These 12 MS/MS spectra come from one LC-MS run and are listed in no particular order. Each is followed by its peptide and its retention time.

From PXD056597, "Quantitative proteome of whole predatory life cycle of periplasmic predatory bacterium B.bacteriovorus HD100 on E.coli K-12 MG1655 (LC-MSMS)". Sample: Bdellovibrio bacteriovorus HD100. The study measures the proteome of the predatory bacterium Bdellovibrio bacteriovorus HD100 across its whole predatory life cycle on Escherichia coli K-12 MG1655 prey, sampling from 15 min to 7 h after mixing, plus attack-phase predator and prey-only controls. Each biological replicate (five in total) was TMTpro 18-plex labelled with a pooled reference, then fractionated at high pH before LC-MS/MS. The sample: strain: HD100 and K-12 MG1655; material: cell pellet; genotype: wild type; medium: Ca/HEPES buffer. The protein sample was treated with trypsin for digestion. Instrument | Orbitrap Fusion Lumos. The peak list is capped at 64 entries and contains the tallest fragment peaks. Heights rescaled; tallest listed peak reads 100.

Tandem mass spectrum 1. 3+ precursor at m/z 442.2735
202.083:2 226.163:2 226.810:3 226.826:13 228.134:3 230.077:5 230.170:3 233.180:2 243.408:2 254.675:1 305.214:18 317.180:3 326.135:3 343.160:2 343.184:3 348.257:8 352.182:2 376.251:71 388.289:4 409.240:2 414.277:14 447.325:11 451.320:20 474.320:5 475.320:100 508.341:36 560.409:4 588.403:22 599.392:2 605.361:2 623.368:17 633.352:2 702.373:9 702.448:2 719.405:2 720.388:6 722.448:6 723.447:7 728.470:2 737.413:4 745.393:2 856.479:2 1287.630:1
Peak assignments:
| m/z | ion |
|---|---|
| 451.320 | y1 |
| 226.163 | y1 2+ |
| 508.341 | y2 |
| 254.675 | y2 2+ |
| 623.368 | y3 |
| 737.413 | y4 |
| 376.251 | b1 |
| 475.320 | b2 |
| 588.403 | b3 |
| 702.448 | b4 |
| 605.361 | y3-H2O |
| 719.405 | y4-H2O |
| 720.388 | y4-NH3 |
| 856.479 | b6-H2O |
| 348.257 | a1 |
| 447.325 | a2 |
| 560.409 | a3 |
| 202.083 | internal ND-CO |
| 228.134 | internal LN |
| 230.077 | internal ND |
| 343.160 | internal LND |
| 305.214 | whole tag |
Candidates, best first:
* (+304.21)-AVLNDGK(+304.21), probability 99%
Eluted at 49.3 min

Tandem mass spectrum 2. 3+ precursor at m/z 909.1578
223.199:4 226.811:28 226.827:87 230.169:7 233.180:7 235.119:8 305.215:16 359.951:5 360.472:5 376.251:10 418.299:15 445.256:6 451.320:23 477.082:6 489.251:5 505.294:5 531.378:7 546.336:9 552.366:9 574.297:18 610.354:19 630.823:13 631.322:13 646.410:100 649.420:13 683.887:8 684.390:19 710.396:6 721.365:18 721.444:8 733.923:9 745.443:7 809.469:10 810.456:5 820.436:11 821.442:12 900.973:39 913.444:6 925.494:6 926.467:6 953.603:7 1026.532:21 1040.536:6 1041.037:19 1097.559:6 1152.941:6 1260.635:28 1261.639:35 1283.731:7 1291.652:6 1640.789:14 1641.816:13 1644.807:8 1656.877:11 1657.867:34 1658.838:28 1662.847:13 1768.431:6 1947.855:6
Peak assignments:
| m/z | ion |
|---|---|
| 451.320 | y1 |
| 552.366 | y2 |
| 810.456 | y4 |
| 1026.532 | y6 |
| 1260.635 | y8 |
| 630.823 | y8 2+ |
| 1040.536 | y15 2+ |
| 418.299 | b1 |
| 531.378 | b2 |
| 646.410 | b3 |
| 953.603 | b6 |
| 610.354 | b8 2+ |
| 683.887 | b9 2+ |
| 445.256 | internal PPLH |
| 574.297 | internal PPLHE |
| 721.365 | internal PPLHEF |
| 305.215 | whole tag |
| 631.322 | y8 2+ 13C |
| 1261.639 | y8 13C |
Candidates, best first:
* (+304.21)-LLDPPLHEFVPHTDEETK(+304.21), probability 99%
Eluted at 75.5 min

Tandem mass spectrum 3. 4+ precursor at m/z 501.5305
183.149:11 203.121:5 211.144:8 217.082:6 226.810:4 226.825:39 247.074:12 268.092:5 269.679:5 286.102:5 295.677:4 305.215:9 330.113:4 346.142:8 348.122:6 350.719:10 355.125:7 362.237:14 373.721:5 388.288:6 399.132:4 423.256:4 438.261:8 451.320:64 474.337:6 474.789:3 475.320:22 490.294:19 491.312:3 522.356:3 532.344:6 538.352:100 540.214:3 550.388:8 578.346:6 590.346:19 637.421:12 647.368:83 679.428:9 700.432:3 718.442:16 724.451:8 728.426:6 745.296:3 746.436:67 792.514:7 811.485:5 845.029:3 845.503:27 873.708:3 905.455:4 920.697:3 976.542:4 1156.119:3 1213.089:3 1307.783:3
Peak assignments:
| m/z | ion |
|---|---|
| 451.320 | y1 |
| 538.352 | y2 |
| 269.679 | y2 2+ |
| 637.421 | y3 |
| 724.451 | y4 |
| 811.485 | y5 |
| 362.237 | b1 |
| 475.320 | b2 |
| 590.346 | b3 |
| 647.368 | b4 |
| 746.436 | b5 |
| 845.503 | b6 |
| 976.542 | b7 |
| 728.426 | b5-H2O |
| 718.442 | a5 |
| 217.082 | internal DT |
| 247.074 | internal MD |
| 330.113 | internal MDT-H2O |
| 346.142 | internal VMD |
| 348.122 | internal MDT |
| 305.215 | whole tag |
Candidates, best first:
* (+304.21)-GLDGVVMDTSSVSK(+304.21), probability 99%
Eluted at 68.6 min

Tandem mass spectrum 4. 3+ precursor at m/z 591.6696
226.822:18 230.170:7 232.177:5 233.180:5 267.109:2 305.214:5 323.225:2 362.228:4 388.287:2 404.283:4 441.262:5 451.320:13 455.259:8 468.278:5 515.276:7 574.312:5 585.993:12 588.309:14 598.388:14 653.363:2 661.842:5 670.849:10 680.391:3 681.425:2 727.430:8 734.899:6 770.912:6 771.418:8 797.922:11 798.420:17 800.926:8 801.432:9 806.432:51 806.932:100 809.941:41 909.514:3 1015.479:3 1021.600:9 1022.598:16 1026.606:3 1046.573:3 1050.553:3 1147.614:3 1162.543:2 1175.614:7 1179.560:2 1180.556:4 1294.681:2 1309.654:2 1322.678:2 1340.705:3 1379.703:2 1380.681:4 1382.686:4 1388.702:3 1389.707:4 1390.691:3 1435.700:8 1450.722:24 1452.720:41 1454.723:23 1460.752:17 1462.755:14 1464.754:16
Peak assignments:
| m/z | ion |
|---|---|
| 451.320 | y1 |
| 598.388 | y2 |
| 727.430 | y3 |
| 1050.553 | y6 |
| 653.363 | y8 2+ |
| 468.278 | b1 |
| 362.228 | b3 2+ |
| 909.514 | b5 |
| 455.259 | b5 2+ |
| 1046.573 | b6 |
| 1175.614 | b7 |
| 588.309 | b7 2+ |
| 1322.678 | b8 |
| 661.842 | b8 2+ |
| 515.276 | b6-NH3 2+ |
| 1147.614 | a7 |
| 1294.681 | a8 |
| 585.993 | precursor-NH3 3+ |
| 305.214 | whole tag |
Candidates, best first:
* (+304.21)-YVRGEHEFK(+304.21), probability 99%
Eluted at 42.2 min

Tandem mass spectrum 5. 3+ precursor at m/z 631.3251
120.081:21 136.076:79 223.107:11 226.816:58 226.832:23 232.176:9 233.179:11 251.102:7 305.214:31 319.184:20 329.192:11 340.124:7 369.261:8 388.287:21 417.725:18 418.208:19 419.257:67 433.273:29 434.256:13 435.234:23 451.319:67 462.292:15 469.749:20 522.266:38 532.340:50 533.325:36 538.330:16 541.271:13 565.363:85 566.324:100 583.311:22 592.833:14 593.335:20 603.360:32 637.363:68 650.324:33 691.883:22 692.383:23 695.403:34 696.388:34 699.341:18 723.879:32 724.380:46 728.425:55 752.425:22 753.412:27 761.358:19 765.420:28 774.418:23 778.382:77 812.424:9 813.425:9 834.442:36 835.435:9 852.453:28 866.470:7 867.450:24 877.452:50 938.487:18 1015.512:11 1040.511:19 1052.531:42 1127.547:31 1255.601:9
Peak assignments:
| m/z | ion |
|---|---|
| 435.234 | y3 |
| 522.266 | y4 |
| 650.324 | y5 |
| 778.382 | y6 |
| 877.452 | y7 |
| 1040.511 | y8 |
| 1127.547 | y9 |
| 1255.601 | y10 |
| 419.257 | b1 |
| 566.324 | b2 |
| 637.363 | b3 |
| 765.420 | b4 |
| 852.453 | b5 |
| 1015.512 | b6 |
| 418.208 | y3-NH3 |
| 761.358 | y6-NH3 |
| 834.442 | b5-H2O |
| 538.330 | a2 |
| 223.107 | internal SY-CO |
| 251.102 | internal SY |
| 120.081 | imm(F) |
| 136.076 | imm(Y) |
| 305.214 | whole tag |
Candidates, best first:
* (+304.21)-NFAQSYVQQSPYR, probability 99%
Eluted at 57.8 min

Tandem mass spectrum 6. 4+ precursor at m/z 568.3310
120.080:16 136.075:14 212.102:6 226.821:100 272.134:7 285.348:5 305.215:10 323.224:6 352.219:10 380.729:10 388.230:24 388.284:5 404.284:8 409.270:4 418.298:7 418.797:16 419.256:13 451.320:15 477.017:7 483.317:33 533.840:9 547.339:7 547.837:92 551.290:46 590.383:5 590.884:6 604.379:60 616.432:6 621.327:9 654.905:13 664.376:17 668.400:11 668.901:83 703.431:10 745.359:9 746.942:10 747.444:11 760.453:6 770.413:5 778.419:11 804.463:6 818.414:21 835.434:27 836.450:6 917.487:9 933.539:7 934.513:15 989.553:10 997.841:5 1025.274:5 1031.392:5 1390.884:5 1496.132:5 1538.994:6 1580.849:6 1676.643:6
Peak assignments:
| m/z | ion |
|---|---|
| 388.230 | y3 |
| 551.290 | y4 |
| 664.376 | y5 |
| 778.419 | y6 |
| 835.434 | y7 |
| 934.513 | y8 |
| 404.284 | b1 |
| 418.797 | b2 2+ |
| 483.317 | b3 2+ |
| 547.837 | b4 2+ |
| 604.379 | b5 2+ |
| 668.901 | b6 2+ |
| 746.942 | b8 2+ |
| 272.134 | y2-NH3 |
| 818.414 | y7-NH3 |
| 917.487 | y8-NH3 |
| 933.539 | b11-NH3 2+ |
| 136.075 | imm(Y) |
| 305.215 | whole tag |
| 747.444 | b8 2+ 13C |
Candidates, best first:
* (+304.21)-VK(+304.21)EELEVGNLYVNR, probability 99%
Eluted at 69.0 min

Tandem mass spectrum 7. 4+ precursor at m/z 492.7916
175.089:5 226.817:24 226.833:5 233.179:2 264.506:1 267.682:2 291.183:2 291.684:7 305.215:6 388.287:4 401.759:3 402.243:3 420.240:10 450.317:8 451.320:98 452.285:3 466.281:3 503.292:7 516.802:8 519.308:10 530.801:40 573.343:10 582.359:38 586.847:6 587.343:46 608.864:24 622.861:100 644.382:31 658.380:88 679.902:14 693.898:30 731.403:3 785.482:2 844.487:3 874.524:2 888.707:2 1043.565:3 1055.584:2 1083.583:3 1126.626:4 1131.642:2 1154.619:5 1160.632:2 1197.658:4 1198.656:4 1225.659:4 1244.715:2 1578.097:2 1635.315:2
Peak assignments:
| m/z | ion |
|---|---|
| 451.320 | y1 |
| 582.359 | y2 |
| 291.684 | y2 2+ |
| 420.240 | b1 |
| 401.759 | b4 2+ |
| 466.281 | b5 2+ |
| 530.801 | b6 2+ |
| 587.343 | b7 2+ |
| 1244.715 | b8 |
| 622.861 | b8 2+ |
| 658.380 | b9 2+ |
| 693.898 | b10 2+ |
| 785.482 | b4-NH3 |
| 1043.565 | b6-NH3 |
| 305.215 | whole tag |
Candidates, best first:
* (+304.21)-DIIREELAAAMK(+304.21), probability 99%
Looks chimeric with: (+304.21)-DVILEVTGGIR, 3+, precursor 492.63. Ions: y4 402.243, y5 503.292, b2 519.308, y7 731.403, y8 844.487, b5 874.524
Eluted at 81.0 min

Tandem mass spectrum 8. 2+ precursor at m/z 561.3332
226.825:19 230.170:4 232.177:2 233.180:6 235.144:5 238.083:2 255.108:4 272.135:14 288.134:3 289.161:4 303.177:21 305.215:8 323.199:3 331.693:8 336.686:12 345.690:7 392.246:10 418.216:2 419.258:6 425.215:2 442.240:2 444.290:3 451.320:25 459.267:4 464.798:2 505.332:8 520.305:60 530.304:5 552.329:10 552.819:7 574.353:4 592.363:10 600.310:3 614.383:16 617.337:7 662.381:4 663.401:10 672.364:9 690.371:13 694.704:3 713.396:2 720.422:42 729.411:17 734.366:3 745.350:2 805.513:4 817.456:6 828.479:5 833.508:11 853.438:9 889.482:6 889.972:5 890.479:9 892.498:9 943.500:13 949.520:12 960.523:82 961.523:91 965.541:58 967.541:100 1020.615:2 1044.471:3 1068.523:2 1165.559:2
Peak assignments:
| m/z | ion |
|---|---|
| 289.161 | y2 |
| 459.267 | y4 |
| 530.304 | y5 |
| 617.337 | y6 |
| 392.246 | b1 |
| 505.332 | b2 |
| 592.363 | b3 |
| 663.401 | b4 |
| 720.422 | b5 |
| 833.508 | b6 |
| 272.135 | y2-NH3 |
| 442.240 | y4-NH3 |
| 600.310 | y6-NH3 |
| 713.396 | y7-NH3 |
| 574.353 | b3-H2O |
| 805.513 | a6 |
| 552.329 | precursor-H2O 2+ |
| 552.819 | precursor-NH3 2+ |
| 305.215 | whole tag |
Candidates, best first:
* (+304.21)-SLSAGINR, probability 99%
Eluted at 43.0 min

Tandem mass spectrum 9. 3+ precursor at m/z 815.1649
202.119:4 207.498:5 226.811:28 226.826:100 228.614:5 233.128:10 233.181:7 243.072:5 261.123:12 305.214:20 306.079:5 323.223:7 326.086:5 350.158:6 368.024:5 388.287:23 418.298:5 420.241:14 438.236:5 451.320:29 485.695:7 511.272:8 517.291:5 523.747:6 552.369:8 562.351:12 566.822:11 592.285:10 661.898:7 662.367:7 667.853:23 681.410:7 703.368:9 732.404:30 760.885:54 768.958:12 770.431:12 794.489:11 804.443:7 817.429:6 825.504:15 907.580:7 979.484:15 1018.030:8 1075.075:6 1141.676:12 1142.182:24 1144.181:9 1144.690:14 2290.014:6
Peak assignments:
| m/z | ion |
|---|---|
| 451.320 | y1 |
| 552.369 | y2 |
| 681.410 | y3 |
| 794.489 | y4 |
| 907.580 | y5 |
| 420.241 | b1 |
| 662.367 | b3 |
| 661.898 | b6 2+ |
| 768.958 | b8 2+ |
| 825.504 | b9 2+ |
| 305.214 | whole tag |
Candidates, best first:
* (+304.21)-DLELK(+304.21)DTLILETK(+304.21), probability 99%
Eluted at 82.5 min

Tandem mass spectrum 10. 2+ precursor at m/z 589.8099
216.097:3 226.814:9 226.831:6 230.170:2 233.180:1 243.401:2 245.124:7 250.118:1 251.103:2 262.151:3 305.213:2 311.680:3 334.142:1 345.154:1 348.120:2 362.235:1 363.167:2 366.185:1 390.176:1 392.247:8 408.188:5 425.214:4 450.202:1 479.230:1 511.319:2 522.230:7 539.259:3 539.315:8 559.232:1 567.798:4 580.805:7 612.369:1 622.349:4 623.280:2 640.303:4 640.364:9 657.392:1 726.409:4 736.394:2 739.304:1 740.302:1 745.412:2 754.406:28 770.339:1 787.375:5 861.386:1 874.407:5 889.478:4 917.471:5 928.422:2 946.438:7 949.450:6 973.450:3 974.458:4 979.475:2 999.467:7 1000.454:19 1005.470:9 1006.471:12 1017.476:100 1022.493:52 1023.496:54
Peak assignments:
| m/z | ion |
|---|---|
| 262.151 | y2 |
| 425.214 | y3 |
| 539.259 | y4 |
| 640.303 | y5 |
| 787.375 | y6 |
| 392.247 | b1 |
| 539.315 | b2 |
| 640.364 | b3 |
| 754.406 | b4 |
| 917.471 | b5 |
| 245.124 | y2-NH3 |
| 408.188 | y3-NH3 |
| 522.230 | y4-NH3 |
| 623.280 | y5-NH3 |
| 622.349 | b3-H2O |
| 736.394 | b4-H2O |
| 511.319 | a2 |
| 612.369 | a3 |
| 726.409 | a4 |
| 889.478 | a5 |
| 580.805 | precursor-H2O 2+ |
| 345.154 | internal FTN-H2O |
| 363.167 | internal FTN |
| 305.213 | whole tag |
Candidates, best first:
* (+304.21)-SFTNYSR, probability 99%
Eluted at 42.9 min

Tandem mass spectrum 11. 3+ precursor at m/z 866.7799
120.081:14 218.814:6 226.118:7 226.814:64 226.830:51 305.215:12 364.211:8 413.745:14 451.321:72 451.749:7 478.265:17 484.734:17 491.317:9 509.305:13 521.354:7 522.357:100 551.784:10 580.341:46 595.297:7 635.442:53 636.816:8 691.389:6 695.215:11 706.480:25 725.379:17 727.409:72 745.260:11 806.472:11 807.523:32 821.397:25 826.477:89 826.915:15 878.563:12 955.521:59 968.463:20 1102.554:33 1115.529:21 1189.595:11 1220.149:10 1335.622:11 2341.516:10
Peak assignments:
| m/z | ion |
|---|---|
| 451.321 | y1 |
| 522.357 | y2 |
| 635.442 | y3 |
| 706.480 | y4 |
| 807.523 | y5 |
| 878.563 | y6 |
| 509.305 | b2 |
| 580.341 | b3 |
| 727.409 | b4 |
| 826.477 | b5 |
| 955.521 | b6 |
| 1102.554 | b7 |
| 1189.595 | b8 |
| 120.081 | imm(F) |
| 305.215 | whole tag |
Candidates, best first:
* (+304.21)-GFAFVEM(+15.99)STDDEAATAIAK(+304.21), probability 99%
Eluted at 79.9 min

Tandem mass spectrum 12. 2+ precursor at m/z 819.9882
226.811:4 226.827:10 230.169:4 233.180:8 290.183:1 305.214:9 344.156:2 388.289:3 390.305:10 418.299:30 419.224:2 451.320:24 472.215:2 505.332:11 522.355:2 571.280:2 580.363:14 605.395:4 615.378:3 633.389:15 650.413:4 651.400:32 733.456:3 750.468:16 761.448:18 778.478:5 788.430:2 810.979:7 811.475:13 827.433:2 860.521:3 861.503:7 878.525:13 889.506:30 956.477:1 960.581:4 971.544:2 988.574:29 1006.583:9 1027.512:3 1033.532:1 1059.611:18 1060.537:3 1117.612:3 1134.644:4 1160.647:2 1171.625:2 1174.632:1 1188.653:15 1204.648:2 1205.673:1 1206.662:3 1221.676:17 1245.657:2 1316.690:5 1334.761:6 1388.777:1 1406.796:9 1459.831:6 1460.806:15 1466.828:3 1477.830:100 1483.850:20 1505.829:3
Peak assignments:
| m/z | ion |
|---|---|
| 451.320 | y1 |
| 580.363 | y2 |
| 651.400 | y3 |
| 750.468 | y4 |
| 878.525 | y5 |
| 1006.583 | y6 |
| 1134.644 | y7 |
| 1221.676 | y8 |
| 418.299 | b1 |
| 505.332 | b2 |
| 633.389 | b3 |
| 761.448 | b4 |
| 889.506 | b5 |
| 988.574 | b6 |
| 1059.611 | b7 |
| 1188.653 | b8 |
| 860.521 | y5-H2O |
| 861.503 | y5-NH3 |
| 1117.612 | y7-NH3 |
| 1204.648 | y8-NH3 |
| 615.378 | b3-H2O |
| 971.544 | b6-NH3 |
| 1171.625 | b8-NH3 |
| 390.305 | a1 |
| 605.395 | a3 |
| 733.456 | a4 |
| 960.581 | a6 |
| 810.979 | precursor-H2O 2+ |
| 811.475 | precursor-NH3 2+ |
| 344.156 | internal SQQ |
| 472.215 | internal SQQQ |
| 305.214 | whole tag |
Candidates, best first:
* (+304.21)-LSQQQVAEK(+304.21), probability 99%
Eluted at 47.5 min